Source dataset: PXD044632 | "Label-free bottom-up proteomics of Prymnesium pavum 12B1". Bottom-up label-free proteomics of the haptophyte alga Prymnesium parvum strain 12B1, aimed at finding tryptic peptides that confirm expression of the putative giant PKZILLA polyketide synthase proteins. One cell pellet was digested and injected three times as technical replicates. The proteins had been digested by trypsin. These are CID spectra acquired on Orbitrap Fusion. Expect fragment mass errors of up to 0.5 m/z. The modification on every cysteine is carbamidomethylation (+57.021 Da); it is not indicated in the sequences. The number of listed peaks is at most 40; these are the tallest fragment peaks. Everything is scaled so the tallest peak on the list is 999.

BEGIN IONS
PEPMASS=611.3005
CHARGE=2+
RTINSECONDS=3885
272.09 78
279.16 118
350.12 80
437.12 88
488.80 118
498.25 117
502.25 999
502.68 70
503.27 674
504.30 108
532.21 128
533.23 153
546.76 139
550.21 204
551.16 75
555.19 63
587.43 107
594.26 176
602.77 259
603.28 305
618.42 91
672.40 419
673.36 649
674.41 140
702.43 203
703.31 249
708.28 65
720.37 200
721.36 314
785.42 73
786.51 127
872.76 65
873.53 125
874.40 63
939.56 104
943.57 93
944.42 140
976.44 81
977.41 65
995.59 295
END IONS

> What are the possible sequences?
YDASIGIPEEK, confident, 99%

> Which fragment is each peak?
502.25 y_4
672.40 y_6
785.42 y_7
943.57 y_9
279.16 b_2
350.12 b_3
437.12 b_4
550.21 b_5
720.37 b_7
532.21 b_5-H2O
702.43 b_7-H2O
603.28 precursor-NH3++
551.16 b_5 isotope